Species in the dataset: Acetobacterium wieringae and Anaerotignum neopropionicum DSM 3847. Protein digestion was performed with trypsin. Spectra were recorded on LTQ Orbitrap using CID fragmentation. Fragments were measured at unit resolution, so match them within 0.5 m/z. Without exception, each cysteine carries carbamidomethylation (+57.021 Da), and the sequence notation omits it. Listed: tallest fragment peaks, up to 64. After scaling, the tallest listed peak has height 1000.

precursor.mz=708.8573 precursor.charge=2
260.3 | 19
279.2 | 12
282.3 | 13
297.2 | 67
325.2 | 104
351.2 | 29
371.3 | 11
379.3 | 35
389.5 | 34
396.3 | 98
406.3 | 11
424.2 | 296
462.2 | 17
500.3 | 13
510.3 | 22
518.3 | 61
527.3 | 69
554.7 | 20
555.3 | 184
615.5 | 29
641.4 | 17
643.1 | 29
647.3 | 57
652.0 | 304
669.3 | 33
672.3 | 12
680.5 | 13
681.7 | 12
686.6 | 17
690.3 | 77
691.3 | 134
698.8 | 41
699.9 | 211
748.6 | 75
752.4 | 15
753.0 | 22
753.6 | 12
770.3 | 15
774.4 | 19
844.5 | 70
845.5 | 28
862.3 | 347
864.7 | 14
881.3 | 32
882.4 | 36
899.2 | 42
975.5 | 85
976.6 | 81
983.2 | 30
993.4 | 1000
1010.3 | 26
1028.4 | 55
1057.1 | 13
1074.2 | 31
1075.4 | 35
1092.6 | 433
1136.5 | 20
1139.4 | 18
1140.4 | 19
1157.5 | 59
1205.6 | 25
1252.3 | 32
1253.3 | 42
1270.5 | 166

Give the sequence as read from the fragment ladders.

The precursor sits at m/z 708.8573 with charge 2+, so the neutral mass is 1415.700 Da.

The y series is read from the C-terminus and starts from water plus a proton (19.018):
y(n) 518.3: +499.3 = an unassigned stretch
y(n) 647.3: +129.0 = E
y(n) 862.3: +215.0 = a gap consistent with K/Q + S, or N + T
y(n) 993.4: +131.1 = M
y(n) 1092.6: +99.2 = V
y(n) 1205.6: +113.0 = L/I
Beyond the last y ion, up to the whole peptide (MH+): 211.1 = a gap consistent with N + P

b series read N-terminus first; origin at a proton (1.007):
b(n) 325.2: +324.2 = an unassigned stretch
b(n) 424.2: +99.0 = V
b(n) 555.3: +131.1 = M
b(n) 669.3: +114.0 = N
b(n) 1028.4: +359.1 = an unassigned stretch
b(n) 1157.5: +129.1 = E
b(n) 1270.5: +113.0 = L/I
From the last b ion up to MH+ less water: 128.2 = K/Q

b 669.3 plus y 647.3 differs from the neutral mass plus two protons by 101.1 = T
b 1028.4 plus y 518.3 differs from the neutral mass plus two protons by 129.0 = E

So far the sequence reads [gap 211.1]LVMNTEEEL(K/Q), with masses in place of the unread parts. L is written for L/I.

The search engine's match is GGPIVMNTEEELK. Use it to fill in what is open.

GGP weighs 211.096, for the gap of 211.1.
Whole peptide: calculated 1415.697 Da, measured 1415.700.

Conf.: firm
Matched peaks:
mz,ion
993.4,y8
1092.6,y9
862.3,y7
652.0,y11²⁺
424.2,b5
699.9,prec-H2O²⁺
555.3,b6
1270.5,b12
325.2,b4
396.3,a5
975.5,y8-H2O
844.5,y7-H2O
527.3,a6
297.2,a4
518.3,y4
1157.5,b11
647.3,y5
1028.4,b10
882.4,b9-NH3
1075.4,y9-NH3
669.3,b7
881.3,b9-H2O
1010.3,b10-H2O
1205.6,y10